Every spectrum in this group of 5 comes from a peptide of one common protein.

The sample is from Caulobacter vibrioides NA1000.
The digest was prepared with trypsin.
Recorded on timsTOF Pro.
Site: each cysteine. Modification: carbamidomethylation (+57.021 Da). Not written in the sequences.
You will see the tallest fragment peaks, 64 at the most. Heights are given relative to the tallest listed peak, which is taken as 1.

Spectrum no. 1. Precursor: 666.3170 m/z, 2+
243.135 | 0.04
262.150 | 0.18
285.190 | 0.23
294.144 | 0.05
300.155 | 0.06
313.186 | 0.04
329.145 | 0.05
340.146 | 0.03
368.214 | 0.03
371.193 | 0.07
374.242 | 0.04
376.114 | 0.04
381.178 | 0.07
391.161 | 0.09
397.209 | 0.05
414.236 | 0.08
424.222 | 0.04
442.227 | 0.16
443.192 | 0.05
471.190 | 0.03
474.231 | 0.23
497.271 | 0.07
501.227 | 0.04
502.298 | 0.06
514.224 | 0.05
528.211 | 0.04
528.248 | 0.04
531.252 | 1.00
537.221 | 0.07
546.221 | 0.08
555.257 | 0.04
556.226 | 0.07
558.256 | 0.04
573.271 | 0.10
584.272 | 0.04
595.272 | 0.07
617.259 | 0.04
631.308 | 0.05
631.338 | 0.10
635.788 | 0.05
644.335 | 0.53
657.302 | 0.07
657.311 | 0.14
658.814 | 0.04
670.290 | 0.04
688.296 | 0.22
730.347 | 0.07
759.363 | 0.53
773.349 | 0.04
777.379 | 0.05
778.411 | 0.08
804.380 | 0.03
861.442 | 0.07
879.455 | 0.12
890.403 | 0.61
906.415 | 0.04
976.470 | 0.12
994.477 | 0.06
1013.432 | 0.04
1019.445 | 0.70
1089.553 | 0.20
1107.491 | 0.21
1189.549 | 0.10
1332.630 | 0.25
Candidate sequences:
- AAGLEMDIGPDSR | 99%
Matched peaks:
243.135  LE internal
262.150  y2
285.190  a4
300.155  GLE internal
313.186  b4
371.193  AGLE internal
376.114  EMD internal
414.236  a5
424.222  b5-H2O
442.227  b5
474.231  y4
501.227  y9-H2O 2+
514.224  y5-NH3
531.252  y5
555.257  b6-H2O
558.256  y10-NH3 2+
573.271  b6
595.272  y11 2+
644.335  y6
657.311  parent-H2O 2+
670.290  b7-H2O
688.296  b7
759.363  y7
890.403  y8
1019.445  y9
1189.549  y11

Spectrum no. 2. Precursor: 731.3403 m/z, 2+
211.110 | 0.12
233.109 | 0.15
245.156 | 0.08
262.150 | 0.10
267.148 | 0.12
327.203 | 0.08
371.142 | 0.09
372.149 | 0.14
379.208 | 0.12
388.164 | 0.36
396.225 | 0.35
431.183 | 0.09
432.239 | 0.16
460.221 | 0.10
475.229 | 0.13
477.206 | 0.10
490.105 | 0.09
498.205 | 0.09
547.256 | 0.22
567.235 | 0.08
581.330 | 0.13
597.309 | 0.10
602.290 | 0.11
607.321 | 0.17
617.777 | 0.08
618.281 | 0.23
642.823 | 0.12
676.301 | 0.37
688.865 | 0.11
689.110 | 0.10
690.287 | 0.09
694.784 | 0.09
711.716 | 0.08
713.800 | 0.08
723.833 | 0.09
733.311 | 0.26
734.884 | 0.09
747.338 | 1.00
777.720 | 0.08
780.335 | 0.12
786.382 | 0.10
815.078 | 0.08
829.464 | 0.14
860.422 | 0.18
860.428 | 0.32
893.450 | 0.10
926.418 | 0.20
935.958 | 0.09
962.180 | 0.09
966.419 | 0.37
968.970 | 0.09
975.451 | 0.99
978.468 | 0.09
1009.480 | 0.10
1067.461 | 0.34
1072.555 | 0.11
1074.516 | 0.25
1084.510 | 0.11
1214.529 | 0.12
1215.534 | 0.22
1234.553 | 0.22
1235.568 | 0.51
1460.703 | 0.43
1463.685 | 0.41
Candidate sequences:
- NICVDLAEDAWR | 99%
Matched peaks:
211.110  b2-NH3
371.142  b3-NH3
388.164  b3
432.239  y3
547.256  y4
617.777  y10 2+
676.301  y5
747.338  y6
786.382  b7
860.428  y7
975.451  y8
1074.516  y9
1234.553  y10

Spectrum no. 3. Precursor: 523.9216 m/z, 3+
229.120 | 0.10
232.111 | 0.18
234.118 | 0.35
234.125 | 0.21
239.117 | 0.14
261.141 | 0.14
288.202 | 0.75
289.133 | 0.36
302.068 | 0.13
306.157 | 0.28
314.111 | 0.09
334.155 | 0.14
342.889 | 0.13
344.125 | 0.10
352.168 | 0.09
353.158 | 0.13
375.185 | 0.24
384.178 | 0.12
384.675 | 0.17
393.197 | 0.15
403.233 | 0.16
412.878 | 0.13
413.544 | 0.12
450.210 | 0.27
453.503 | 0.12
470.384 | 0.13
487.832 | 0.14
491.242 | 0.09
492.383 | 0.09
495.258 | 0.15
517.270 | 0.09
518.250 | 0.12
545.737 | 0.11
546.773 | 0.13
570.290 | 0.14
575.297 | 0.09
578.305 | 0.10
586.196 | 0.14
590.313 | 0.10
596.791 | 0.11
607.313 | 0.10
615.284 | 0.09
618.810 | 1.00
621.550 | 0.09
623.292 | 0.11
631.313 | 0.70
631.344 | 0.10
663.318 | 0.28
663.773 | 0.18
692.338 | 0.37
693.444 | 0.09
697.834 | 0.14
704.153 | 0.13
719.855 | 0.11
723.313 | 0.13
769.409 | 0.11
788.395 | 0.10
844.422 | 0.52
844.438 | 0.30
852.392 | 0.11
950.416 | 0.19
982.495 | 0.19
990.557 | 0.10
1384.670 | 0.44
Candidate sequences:
- WFPGTHGGVGGGGDIR | 99%
Matched peaks:
288.202  y2
306.157  a2
334.155  b2
353.158  GTHG internal
403.233  y3
450.210  PGTHG internal
491.242  y11 2+
517.270  y5
518.250  parent-NH3 3+
570.290  y13 2+
618.810  y14 2+
631.313  y7
692.338  y15 2+
844.422  y10

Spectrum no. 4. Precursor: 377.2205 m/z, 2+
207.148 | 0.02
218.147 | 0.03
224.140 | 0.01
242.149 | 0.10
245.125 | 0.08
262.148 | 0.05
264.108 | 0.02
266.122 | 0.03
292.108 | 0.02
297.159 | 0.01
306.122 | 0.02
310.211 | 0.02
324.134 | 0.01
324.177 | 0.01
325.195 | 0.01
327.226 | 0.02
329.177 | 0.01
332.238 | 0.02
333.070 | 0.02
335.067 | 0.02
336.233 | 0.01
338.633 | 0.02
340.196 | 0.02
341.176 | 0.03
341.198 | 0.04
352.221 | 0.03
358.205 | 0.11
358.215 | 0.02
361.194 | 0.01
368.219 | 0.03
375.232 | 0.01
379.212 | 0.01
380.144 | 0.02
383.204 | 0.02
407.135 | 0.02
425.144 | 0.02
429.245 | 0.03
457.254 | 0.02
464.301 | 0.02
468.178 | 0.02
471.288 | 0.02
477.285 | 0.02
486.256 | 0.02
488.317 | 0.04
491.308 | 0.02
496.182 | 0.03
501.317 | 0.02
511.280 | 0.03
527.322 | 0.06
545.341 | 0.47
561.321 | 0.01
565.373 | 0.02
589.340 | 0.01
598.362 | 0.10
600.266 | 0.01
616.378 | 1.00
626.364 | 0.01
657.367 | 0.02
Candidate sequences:
- HAGILSR | 99%
Matched peaks:
242.149  AGI internal
245.125  y2-NH3
262.148  y2
266.122  b3
358.205  y3-NH3
361.194  b4-H2O
368.219  parent-H2O 2+
375.232  y3
379.212  b4
471.288  y4-NH3
488.317  y4
527.322  y5-H2O
545.341  y5
561.321  b6-H2O
598.362  y6-H2O
616.378  y6

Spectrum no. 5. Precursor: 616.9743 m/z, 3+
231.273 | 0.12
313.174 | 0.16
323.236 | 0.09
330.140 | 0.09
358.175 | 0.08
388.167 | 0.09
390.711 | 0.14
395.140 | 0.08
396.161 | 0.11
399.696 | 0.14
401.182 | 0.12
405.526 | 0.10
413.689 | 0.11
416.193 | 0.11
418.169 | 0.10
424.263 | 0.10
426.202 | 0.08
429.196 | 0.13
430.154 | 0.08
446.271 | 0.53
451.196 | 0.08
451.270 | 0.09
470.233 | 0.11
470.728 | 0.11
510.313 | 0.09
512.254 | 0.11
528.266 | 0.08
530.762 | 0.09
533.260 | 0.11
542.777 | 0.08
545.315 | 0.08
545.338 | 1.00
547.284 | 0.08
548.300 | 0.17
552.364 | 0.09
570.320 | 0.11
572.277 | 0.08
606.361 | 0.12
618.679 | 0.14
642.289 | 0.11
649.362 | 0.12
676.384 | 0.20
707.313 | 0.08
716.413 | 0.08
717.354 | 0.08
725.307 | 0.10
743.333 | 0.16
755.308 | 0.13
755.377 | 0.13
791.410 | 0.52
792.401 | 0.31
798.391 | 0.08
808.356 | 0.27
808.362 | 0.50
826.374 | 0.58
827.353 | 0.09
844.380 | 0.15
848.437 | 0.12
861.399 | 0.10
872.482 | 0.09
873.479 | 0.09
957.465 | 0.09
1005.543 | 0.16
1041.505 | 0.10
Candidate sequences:
- HEFLDTTLTDMVLSAR | 99%
Matched peaks:
396.161  b3-H2O
413.689  b7-H2O 2+
446.271  y4
470.233  b8-H2O 2+
545.338  y5
642.289  b5
676.384  y6
743.333  b6
791.410  y7
826.374  b7-H2O
844.380  b7
957.465  b8
1005.543  y9

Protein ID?
Potassium binding protein Kbp (CCNA_02779, A0A0H3C9Z0).

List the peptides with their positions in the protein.
HAGILSR (107-113), NICVDLAEDAWR (150-161), HEFLDTTLTDMVLSAR (206-221), WFPGTHGGVGGGGDIR (263-278), AAGLEMDIGPDSR (294-306).

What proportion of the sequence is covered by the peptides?
Coverage = 64/454 residues = 14%.